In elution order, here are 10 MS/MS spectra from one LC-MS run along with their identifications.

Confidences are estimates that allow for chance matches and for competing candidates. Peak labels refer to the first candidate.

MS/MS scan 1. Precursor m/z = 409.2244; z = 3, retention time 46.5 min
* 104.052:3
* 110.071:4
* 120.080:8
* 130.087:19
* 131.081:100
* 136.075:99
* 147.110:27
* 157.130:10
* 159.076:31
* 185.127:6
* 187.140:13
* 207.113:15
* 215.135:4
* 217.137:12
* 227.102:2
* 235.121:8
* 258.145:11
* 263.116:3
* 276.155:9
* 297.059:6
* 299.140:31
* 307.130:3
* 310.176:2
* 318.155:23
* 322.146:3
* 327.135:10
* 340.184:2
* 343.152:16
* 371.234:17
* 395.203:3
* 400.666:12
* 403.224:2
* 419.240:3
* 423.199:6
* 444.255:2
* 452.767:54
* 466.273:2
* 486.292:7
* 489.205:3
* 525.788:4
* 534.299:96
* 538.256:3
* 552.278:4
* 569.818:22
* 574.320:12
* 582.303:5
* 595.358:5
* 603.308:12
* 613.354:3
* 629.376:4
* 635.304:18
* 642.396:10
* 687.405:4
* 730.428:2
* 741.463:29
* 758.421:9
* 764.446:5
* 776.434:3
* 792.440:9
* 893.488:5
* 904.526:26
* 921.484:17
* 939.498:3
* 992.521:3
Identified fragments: y1-NH3 = 130.087, a2 = 131.081, imm(Y) = 136.075, b2 = 159.076, y2-H2O = 258.145, y2 = 276.155, int YY-CO = 299.140, int YY = 327.135, int PIE = 340.184, y6 2+ = 371.234, precursor-H2O 3+ = 403.224, int YVR = 419.240, y7-NH3 2+ = 444.255, y7 2+ = 452.767, y4 = 486.292, y8-NH3 2+ = 525.788, y8 2+ = 534.299, y9 2+ = 569.818, int YYVR = 582.303, y5 = 642.396, y6 = 741.463, y7 = 904.526
Top candidate: SAYYVRPIEK
Assignment confidence: near certain, 99%
Other contenders: none close
Intensity explained: 65%
Measured neutral mass: 1224.651 Da

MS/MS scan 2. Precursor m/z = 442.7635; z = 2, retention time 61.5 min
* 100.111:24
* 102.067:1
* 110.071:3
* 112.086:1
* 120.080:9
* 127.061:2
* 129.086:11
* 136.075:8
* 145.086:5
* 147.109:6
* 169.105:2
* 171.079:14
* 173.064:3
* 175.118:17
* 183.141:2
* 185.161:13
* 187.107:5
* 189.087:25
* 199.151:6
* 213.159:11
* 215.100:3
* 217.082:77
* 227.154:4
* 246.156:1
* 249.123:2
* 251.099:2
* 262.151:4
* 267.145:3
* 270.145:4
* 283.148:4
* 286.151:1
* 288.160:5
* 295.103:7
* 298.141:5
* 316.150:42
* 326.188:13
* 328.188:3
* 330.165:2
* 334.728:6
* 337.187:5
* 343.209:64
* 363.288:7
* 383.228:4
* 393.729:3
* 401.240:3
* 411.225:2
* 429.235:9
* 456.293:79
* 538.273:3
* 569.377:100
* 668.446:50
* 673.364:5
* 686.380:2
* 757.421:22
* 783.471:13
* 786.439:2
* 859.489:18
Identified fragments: imm(R-NH3) = 112.086, y1 = 175.118, a2 = 189.087, int VL = 213.159, b2 = 217.082, y2 = 246.156, b3-H2O = 298.141, b3 = 316.150, int DVL = 328.188, y6 2+ = 334.728, y3 = 343.209, a4 = 401.240, b4-H2O = 411.225, b4 = 429.235, y4 = 456.293, y5 = 569.377, y6 = 668.446, y7 = 783.471
Top candidate: TDVLLPAR
Assignment confidence: near certain, 99%
Other contenders: none close
Intensity explained: 68%
Measured neutral mass: 883.512 Da

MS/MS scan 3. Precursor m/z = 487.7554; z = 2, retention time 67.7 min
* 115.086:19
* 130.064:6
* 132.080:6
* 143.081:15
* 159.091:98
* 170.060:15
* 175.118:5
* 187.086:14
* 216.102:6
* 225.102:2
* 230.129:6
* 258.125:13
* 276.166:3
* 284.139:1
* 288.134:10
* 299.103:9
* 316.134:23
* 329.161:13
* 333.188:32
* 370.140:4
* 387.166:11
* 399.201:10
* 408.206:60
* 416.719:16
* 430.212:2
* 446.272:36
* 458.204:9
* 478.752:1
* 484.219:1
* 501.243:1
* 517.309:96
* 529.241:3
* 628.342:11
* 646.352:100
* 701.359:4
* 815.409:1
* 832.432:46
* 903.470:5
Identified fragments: a2 = 115.086, b2 = 143.081, imm(W) = 159.091, y1 = 175.118, int AW-CO = 230.129, int AW = 258.125, y2 = 276.166, b3 = 329.161, y3 = 333.188, int AWE = 387.166, y7-NH3 2+ = 408.206, y7 2+ = 416.719, a4 = 430.212, y4 = 446.272, b4 = 458.204, precursor-H2O 2+ = 478.752, a5 = 501.243, y5 = 517.309, b5 = 529.241, y6-H2O = 628.342, y6 = 646.352, y7-NH3 = 815.409, y7 = 832.432, y8 = 903.470
Top candidate: AAWEALGTR
Assignment confidence: near certain, 99%
Other contenders: none close
Intensity explained: 85%
Measured neutral mass: 973.496 Da

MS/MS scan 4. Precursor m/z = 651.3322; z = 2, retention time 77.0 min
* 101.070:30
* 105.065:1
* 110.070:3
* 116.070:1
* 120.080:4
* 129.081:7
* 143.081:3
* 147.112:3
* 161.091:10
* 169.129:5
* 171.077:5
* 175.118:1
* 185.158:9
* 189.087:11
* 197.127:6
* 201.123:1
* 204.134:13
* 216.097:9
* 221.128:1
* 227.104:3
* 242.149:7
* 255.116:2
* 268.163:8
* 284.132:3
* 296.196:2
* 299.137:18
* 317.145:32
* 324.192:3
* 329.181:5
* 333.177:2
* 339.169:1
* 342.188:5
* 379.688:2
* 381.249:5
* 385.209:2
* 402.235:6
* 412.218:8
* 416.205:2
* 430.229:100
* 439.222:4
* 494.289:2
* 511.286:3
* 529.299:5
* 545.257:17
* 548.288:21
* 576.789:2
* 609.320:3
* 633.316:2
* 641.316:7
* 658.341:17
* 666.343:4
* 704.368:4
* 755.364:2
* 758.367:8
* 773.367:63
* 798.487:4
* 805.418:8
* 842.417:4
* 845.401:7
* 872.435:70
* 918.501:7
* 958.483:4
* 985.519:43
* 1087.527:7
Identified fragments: imm(Q) = 101.070, y1 = 147.112, a2 = 161.091, b2-H2O = 171.077, b2 = 189.087, y2 = 204.134, int SQ = 216.097, int PE = 227.104, int QL = 242.149, b3-H2O = 299.137, b3 = 317.145, int SQL = 329.181, y3 = 333.177, a4 = 402.235, b4-H2O = 412.218, b4 = 430.229, b5-H2O = 511.286, b5 = 529.299, y5 = 545.257, y10-H2O 2+ = 548.288, y6-NH3 = 641.316, y6 = 658.341, y7-H2O = 755.364, y7 = 773.367, b8 = 872.435, y9 = 985.519
Top candidate: TSQLVDLDPEGK
Assignment confidence: near certain, 99%
Other contenders: none close
Intensity explained: 77%
Measured neutral mass: 1300.650 Da

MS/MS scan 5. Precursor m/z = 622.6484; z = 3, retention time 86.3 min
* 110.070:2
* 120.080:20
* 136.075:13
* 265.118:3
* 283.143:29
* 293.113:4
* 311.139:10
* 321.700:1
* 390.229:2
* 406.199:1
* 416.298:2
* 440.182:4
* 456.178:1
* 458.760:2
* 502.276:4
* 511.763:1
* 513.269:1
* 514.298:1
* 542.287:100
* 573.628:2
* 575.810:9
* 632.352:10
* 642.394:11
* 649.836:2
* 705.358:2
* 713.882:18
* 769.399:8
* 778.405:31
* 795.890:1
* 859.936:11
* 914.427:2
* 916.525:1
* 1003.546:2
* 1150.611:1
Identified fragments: imm(H) = 110.070, imm(F) = 120.080, imm(Y) = 136.075, int YE-CO = 265.118, a2 = 283.143, int YE = 293.113, b2 = 311.139, y5 2+ = 321.700, y6 2+ = 390.229, int EYL = 406.199, y3 = 416.298, b3 = 440.182, int YEY = 456.178, y7 2+ = 458.760, y8 2+ = 502.276, y13 3+ = 573.628, y9 2+ = 575.810, y10 2+ = 632.352, y5 = 642.394, y11 2+ = 713.882, y12-H2O 2+ = 769.399, y12 2+ = 778.405, y13 2+ = 859.936, y8 = 1003.546, y9 = 1150.611
Top candidate: FYEYLFSHHPELRK
Assignment confidence: near certain, 99%
Other contenders: none close
Intensity explained: 64%
Measured neutral mass: 1864.923 Da

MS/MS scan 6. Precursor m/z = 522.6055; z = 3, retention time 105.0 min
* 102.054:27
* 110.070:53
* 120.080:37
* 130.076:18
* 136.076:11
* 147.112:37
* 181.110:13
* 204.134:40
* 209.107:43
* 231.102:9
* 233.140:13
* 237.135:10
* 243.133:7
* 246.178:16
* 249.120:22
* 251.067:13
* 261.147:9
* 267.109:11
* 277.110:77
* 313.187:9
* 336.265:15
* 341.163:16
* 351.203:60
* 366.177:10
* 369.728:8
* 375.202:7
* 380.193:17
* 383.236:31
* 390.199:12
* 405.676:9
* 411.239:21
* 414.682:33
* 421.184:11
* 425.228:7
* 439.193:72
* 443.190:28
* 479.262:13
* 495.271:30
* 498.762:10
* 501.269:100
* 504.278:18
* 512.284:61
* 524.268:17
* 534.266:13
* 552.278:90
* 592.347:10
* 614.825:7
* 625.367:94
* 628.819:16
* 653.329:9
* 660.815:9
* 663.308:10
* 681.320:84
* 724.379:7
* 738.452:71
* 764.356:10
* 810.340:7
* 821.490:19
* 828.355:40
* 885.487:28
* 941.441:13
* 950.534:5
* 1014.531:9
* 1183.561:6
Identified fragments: imm(E) = 102.054, imm(H) = 110.070, y1 = 147.112, a2 = 181.110, b2 = 209.107, int HV = 237.135, int EL = 243.133, y2 = 246.178, int EH = 267.109, y5 2+ = 313.187, b6 2+ = 341.163, int EHV = 366.177, y6 2+ = 369.728, int LEH = 380.193, y3 = 383.236, b7-H2O 2+ = 405.676, b7 2+ = 414.682, b4-H2O = 421.184, b4 = 439.193, int LEHV = 479.262, y8-H2O 2+ = 498.762, precursor-CH4SO 3+ = 501.269, y4 = 512.284, b5-H2O = 534.266, b5 = 552.278, y5 = 625.367, a6 = 653.329, b11 2+ = 660.815, b6-H2O = 663.308, b6 = 681.320, y6 = 738.452, b7-CH4SO = 764.356, b7-H2O = 810.340, y7-CH4SO = 821.490, b7 = 828.355, y7 = 885.487, b8 = 941.441, y8-CH4SO = 950.534, y8 = 1014.531, b10 = 1183.561
Top candidate: HATELEM[Oxidation]LLEHVK
Assignment confidence: near certain, 99%
Other contenders: none close
Intensity explained: 69%
Measured neutral mass: 1564.795 Da

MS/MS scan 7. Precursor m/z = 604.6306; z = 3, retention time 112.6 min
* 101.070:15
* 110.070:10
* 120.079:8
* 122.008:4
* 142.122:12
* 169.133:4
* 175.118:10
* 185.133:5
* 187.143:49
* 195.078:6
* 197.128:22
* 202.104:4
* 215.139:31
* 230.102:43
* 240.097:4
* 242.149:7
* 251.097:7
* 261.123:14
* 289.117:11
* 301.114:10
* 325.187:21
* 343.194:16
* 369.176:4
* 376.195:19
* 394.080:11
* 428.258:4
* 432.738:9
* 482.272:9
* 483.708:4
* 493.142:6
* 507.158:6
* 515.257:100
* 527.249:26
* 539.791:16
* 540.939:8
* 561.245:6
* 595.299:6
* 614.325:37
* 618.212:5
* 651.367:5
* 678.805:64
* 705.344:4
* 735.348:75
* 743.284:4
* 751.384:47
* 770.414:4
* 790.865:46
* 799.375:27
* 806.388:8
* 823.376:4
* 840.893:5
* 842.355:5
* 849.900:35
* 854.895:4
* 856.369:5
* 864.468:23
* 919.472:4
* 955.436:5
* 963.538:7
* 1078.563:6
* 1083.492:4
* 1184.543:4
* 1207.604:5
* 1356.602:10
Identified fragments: imm(Q) = 101.070, imm(H) = 110.070, y1 = 175.118, a2 = 187.143, b2-H2O = 197.128, b2 = 215.139, int QL = 242.149, b3-H2O = 325.187, b3 = 343.194, y6 2+ = 376.195, y7 2+ = 432.738, y8 2+ = 482.272, int C[Methylthio]EDV = 493.142, int LC[Methylthio]ED = 507.158, y4 = 515.257, y10-H2O 2+ = 595.299, y5 = 614.325, y11 2+ = 678.805, y12 2+ = 735.348, y6 = 751.384, y13-NH3 2+ = 790.865, y13 2+ = 799.375, y14-H2O 2+ = 840.893, y14 2+ = 849.900, y7 = 864.468, y8 = 963.538, y9 = 1078.563, y10 = 1207.604, y11 = 1356.602
Top candidate: ITQLC[Methylthio]EDVLHVPNER
Assignment confidence: near certain, 99%
Other contenders: none close
Intensity explained: 72%
Measured neutral mass: 1810.870 Da

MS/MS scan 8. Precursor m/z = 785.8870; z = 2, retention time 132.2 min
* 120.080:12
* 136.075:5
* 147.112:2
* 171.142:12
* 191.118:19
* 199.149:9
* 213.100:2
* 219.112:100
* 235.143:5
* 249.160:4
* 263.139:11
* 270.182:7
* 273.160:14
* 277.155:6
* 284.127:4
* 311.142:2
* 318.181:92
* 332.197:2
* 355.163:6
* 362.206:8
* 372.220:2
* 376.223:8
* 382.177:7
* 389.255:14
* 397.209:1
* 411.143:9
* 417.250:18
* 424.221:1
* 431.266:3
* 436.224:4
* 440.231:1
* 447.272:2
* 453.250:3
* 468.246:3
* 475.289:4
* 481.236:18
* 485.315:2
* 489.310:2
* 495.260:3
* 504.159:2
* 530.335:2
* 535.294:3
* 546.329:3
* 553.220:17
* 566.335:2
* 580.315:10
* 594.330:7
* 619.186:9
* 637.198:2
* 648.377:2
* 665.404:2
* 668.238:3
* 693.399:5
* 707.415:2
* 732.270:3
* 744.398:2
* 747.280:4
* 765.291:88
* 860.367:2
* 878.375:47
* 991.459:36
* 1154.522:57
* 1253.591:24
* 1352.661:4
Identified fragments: imm(F) = 120.080, imm(Y) = 136.075, y1 = 147.112, a2 = 191.118, b2 = 219.112, int VY-CO = 235.143, int YI-CO = 249.160, int VY = 263.139, int AVV = 270.182, int YI = 277.155, int PDA = 284.127, b3 = 318.181, int PDAA = 355.163, int VVY = 362.206, int VYI = 376.223, a4 = 389.255, int LPDA = 397.209, b4 = 417.250, int VVYI = 475.289, int VYIL = 489.310, int PDAAC[Methylthio] = 504.159, b5 = 580.315, int PDAAC[Methylthio]D = 619.186, a6 = 665.404, y6 = 668.238, b6 = 693.399, y7-H2O = 747.280, y7 = 765.291, y8-H2O = 860.367, y8 = 878.375, y9 = 991.459, y10 = 1154.522, y11 = 1253.591, y12 = 1352.661
Top candidate: FAVVYILPDAAC[Methylthio]DK
Assignment confidence: near certain, 99%
Other contenders: none close
Intensity explained: 81%
Measured neutral mass: 1569.759 Da

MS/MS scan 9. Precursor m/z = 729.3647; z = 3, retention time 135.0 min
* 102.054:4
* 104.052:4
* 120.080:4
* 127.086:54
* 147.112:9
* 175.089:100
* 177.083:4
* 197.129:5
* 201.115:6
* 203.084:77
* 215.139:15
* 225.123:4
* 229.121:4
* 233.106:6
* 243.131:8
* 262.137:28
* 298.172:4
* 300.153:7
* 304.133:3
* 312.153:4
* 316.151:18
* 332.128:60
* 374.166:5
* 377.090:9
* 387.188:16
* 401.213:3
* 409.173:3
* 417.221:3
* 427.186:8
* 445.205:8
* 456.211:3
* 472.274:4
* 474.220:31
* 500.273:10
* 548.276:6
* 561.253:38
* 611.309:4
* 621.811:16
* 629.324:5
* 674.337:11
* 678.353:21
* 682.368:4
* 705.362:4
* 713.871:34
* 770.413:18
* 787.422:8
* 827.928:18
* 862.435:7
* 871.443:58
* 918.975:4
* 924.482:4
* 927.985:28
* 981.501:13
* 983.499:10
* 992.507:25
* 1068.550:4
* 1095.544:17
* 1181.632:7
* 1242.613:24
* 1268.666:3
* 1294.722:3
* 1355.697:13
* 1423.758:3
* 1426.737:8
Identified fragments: imm(E) = 102.054, imm(M) = 104.052, imm(F) = 120.080, y1 = 147.112, a2 = 175.089, b2 = 203.084, int DL = 229.121, y2 = 262.137, a3 = 304.133, int LSD = 316.151, b3 = 332.128, int SDLA = 387.188, y4-H2O = 456.211, y4 = 474.220, y10 2+ = 548.276, y5 = 561.253, y11 2+ = 621.811, y6 = 674.337, y12 2+ = 678.353, y13-NH3 2+ = 705.362, y13 2+ = 713.871, y14 2+ = 770.413, y7 = 787.422, y15 2+ = 827.928, y16-H2O 2+ = 862.435, y16 2+ = 871.443, y17-H2O 2+ = 918.975, y8 = 924.482, y17 2+ = 927.985, y9 = 981.501, y18-H2O 2+ = 983.499, y18 2+ = 992.507, y10 = 1095.544, y11 = 1242.613, y12 = 1355.697, y13 = 1426.737
Top candidate: AMELSDLALFNGHLISPDDK
Assignment confidence: near certain, 99%
Other contenders: none close
Intensity explained: 78%
Measured neutral mass: 2185.072 Da

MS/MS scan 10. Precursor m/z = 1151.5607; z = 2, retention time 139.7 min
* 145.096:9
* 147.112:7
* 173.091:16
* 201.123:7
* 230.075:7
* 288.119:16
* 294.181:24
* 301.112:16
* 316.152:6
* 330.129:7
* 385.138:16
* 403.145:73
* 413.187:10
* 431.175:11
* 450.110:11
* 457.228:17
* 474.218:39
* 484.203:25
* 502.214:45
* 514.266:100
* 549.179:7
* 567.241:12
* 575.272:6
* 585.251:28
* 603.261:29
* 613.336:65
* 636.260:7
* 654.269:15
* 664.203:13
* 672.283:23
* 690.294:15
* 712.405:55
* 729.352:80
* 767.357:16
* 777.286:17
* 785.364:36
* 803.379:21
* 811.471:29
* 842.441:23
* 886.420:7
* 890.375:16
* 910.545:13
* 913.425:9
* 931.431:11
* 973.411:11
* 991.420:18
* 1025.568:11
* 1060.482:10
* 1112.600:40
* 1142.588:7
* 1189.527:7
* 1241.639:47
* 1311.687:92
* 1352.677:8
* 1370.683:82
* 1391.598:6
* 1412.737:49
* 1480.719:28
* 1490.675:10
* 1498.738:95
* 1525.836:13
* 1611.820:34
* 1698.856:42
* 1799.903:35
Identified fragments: y1 = 147.112, b2 = 230.075, b3 = 301.112, b4 = 450.110, b5 = 549.179, b6 = 664.203, y6 = 729.352, b7 = 777.286, y7 = 842.441, b8 = 890.375, b9-H2O = 973.411, b9 = 991.420, y12 = 1311.687, y13 = 1412.737, y14 = 1525.836
Top candidate: DNAC[Methylthio]VDLLTPATTVLPQQDNK
Assignment confidence: near certain, 99%
Other contenders: none close
Intensity explained: 23%
Measured neutral mass: 2301.107 Da

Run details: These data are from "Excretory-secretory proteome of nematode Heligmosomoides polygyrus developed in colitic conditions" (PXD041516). Organism(s): Heligmosomoides polygyrus bakeri. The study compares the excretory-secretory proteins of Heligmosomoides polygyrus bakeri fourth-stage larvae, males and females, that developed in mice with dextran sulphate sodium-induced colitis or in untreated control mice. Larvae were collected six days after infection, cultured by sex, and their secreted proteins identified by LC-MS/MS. L4 larvae collected 6 days post infection, cultured in vitro by sex; excretory-secretory proteins trypsin digested; LC-MS/MS on LTQ Orbitrap Elite (HCD); Mascot search against NCBInr Nematoda. Sample conditions: material: excretory-secretory products; time: L4 stage (6 days post infection). Proteins were cut into peptides with trypsin. The instrument in this experiment was LTQ Orbitrap Elite.